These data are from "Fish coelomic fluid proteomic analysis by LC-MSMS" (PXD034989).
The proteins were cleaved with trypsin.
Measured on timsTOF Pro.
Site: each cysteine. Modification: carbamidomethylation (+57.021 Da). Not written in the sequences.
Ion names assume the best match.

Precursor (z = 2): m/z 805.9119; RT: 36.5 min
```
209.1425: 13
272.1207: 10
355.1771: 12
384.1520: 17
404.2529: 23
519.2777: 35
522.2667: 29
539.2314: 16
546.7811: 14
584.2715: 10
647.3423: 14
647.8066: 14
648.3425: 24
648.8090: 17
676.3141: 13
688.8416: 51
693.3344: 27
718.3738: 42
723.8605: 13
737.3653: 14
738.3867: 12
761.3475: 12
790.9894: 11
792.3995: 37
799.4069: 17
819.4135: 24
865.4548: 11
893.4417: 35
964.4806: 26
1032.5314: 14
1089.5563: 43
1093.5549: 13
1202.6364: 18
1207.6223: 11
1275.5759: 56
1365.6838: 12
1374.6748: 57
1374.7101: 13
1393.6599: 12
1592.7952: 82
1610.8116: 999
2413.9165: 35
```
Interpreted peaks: 404.25 = y4; 519.28 = y5 +D; 647.34 = y7 +GA; 718.37 = y8 +A; 819.41 = y9 +T; 1032.53 = y11 +NV; 1089.56 = y12 +G; 1202.64 = y13 +L; 1374.67 = y15 +GD; 522.27 = b5; 693.33 = b7 +GN; 792.40 = b8 +V; 893.44 = b9 +T; 964.48 = b10 +A; 546.78 = b12^2+ +GA; 647.81 = b14^2+ +DS; 1393.66 = b15 +V; 676.31 = b7-NH3; 723.86 = b16-H2O^2+; 209.14 = a2; 865.45 = a9; 1365.68 = a15; 1610.81 = parent
Sequence: HVGDLGNVTAGADSVAK
Match confidence: near certain
Lower-ranked matches: none
Modifications: none
Monoisotopic mass: 1609.8060 Da
Explained intensity: 78%
Bond coverage: 12 of 16
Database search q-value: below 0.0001
Precursor neutral mass: 1609.809 Da